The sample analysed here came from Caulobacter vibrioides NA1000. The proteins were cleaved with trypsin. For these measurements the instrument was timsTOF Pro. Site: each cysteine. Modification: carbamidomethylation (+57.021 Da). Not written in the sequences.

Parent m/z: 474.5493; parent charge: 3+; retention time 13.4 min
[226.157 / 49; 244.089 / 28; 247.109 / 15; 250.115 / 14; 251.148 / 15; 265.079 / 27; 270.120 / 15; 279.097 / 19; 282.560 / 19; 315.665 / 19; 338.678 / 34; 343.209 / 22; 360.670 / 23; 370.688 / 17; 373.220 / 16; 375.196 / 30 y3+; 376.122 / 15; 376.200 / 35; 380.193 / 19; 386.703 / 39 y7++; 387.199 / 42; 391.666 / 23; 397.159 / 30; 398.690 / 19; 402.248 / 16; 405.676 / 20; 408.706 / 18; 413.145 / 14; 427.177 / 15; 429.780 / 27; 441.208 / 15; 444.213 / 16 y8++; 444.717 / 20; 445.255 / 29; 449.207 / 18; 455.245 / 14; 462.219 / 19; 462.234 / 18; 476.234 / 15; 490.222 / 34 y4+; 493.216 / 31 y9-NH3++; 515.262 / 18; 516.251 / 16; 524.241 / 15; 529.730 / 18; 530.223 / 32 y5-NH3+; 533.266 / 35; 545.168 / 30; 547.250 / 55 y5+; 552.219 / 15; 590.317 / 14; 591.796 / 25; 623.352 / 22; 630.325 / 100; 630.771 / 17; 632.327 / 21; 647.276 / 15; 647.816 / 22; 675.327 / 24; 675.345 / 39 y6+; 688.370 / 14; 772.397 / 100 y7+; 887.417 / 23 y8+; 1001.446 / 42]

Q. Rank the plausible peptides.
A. AGQYDDPKGDAER
Certainty: 99%

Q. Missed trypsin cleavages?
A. missed=1; after K8.